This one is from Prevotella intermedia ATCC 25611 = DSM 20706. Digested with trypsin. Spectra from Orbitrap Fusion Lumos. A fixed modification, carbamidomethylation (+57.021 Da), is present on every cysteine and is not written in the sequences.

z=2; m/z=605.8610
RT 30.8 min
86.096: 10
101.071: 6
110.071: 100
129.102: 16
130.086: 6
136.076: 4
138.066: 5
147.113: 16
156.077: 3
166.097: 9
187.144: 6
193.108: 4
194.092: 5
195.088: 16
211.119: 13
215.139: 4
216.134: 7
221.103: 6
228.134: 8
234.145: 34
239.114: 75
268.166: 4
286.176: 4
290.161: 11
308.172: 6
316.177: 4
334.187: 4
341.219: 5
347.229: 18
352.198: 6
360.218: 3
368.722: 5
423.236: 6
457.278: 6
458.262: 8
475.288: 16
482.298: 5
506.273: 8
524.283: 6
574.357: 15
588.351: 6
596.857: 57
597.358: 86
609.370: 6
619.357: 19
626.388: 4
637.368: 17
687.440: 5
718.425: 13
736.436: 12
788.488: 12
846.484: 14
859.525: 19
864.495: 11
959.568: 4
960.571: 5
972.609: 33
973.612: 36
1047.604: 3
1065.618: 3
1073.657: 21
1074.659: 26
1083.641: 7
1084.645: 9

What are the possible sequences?
HTLATIVQLSK (confidence 99%)

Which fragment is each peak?
m/z 86.096: Imm-L/I
m/z 101.071: Imm-Q
m/z 110.071: Imm-H
m/z 129.102: y1-H2O
m/z 130.086: y1-NH3
m/z 147.113: y1
m/z 187.144: internal TL-CO
m/z 211.119: a2
m/z 215.139: internal TL
m/z 216.134: y2-H2O
m/z 221.103: b2-H2O
m/z 228.134: internal VQ
m/z 234.145: y2
m/z 239.114: b2
m/z 268.166: internal TLA-H2O
m/z 286.176: internal TLA
m/z 334.187: b3-H2O
m/z 341.219: internal IVQ
m/z 347.229: y3
m/z 352.198: b3
m/z 368.722: b7++
m/z 423.236: b4
m/z 457.278: y4-H2O
m/z 458.262: y4-NH3
m/z 475.288: y4
m/z 506.273: b5-H2O
m/z 524.283: b5
m/z 574.357: y5
m/z 596.857: precursor-H2O++
m/z 609.370: a6
m/z 619.357: b6-H2O
m/z 637.368: b6
m/z 687.440: y6
m/z 718.425: b7-H2O
m/z 736.436: b7
m/z 788.488: y7
m/z 846.484: b8-H2O
m/z 859.525: y8
m/z 864.495: b8
m/z 959.568: b9-H2O
m/z 960.571: b9-H2O isotope
m/z 972.609: y9
m/z 973.612: y9 isotope
m/z 1073.657: y10
m/z 1074.659: y10 isotope

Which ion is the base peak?
Ion: Imm-H. m/z: 110.071. Corresponds to the immonium ion of histidine.

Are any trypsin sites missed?
Missed cleavages: none.

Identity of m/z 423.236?
At m/z 423.236 the ion is b4, which denotes the first 4 residues (HTLA), charge 1+.